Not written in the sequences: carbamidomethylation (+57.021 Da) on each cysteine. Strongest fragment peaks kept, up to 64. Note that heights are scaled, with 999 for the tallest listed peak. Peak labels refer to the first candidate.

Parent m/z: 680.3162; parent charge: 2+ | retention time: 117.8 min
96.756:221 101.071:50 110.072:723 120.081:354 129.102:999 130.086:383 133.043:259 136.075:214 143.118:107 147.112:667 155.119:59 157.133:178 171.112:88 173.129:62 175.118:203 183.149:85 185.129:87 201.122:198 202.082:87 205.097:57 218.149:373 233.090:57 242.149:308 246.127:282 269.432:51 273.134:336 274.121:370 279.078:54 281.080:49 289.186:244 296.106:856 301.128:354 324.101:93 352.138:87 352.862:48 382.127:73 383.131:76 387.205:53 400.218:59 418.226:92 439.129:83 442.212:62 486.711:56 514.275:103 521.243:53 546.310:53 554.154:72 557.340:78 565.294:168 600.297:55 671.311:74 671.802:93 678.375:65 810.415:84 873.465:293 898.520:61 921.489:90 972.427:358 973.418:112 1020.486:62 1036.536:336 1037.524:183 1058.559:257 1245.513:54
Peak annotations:
147.112  y1
218.149  y2
289.186  y3
418.226  y4
565.294  y5
678.375  y6
921.489  y8
1036.536  y9
600.297  y10²⁺
324.101  b2
439.129  b3
554.154  b4
129.102  y1-H2O
130.086  y1-NH3
201.122  y2-NH3
400.218  y4-H2O
133.043  a1
296.106  a2
671.311  parent-H2O²⁺
671.802  parent-NH3²⁺
120.081  Imm-F
136.075  Imm-Y
ID: CYDDKLFEAAK
Conf.: 99%
Molecular formula: C60H90N14O20S; Neutral mass: 1358.618 Da

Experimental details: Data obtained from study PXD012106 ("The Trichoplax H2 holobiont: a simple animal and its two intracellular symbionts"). Source organism: Trichoplax sp. H2. Digested with trypsin. Spectra were recorded on Q Exactive using HCD fragmentation.